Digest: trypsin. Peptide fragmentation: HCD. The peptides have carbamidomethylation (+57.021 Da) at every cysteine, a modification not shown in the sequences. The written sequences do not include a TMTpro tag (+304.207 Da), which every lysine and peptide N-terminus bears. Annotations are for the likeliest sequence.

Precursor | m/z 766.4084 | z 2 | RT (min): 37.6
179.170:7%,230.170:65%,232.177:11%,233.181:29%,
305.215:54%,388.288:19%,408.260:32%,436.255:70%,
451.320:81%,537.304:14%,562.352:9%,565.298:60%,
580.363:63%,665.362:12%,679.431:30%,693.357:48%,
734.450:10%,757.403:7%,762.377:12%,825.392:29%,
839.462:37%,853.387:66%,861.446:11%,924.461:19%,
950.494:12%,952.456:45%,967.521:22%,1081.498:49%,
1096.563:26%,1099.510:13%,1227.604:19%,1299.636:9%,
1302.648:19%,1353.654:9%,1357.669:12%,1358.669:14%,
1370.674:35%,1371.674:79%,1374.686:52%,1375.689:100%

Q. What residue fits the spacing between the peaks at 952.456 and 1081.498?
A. The gap is 129.042, which matches glutamate (E), residue mass 129.043.

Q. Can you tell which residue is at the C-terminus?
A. K (lysine).

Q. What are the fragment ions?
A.
m/z 451.320: y1 +K
m/z 580.363: y2 +E
m/z 679.431: y3 +V
m/z 839.462: y4 +C
m/z 967.521: y5 +Q
m/z 1096.563: y6 +E
m/z 436.255: b1 +M
m/z 565.298: b2 +E
m/z 693.357: b3 +Q
m/z 853.387: b4 +C
m/z 952.456: b5 +V
m/z 1081.498: b6 +E
m/z 562.352: y2-18
m/z 950.494: y5-17
m/z 408.260: a1
m/z 537.304: a2
m/z 665.362: a3
m/z 825.392: a4
m/z 924.461: a5
m/z 757.403: precursor-18^2
m/z 305.215: cleaved tag

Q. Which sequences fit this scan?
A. MEQCVEK (confident, 99%)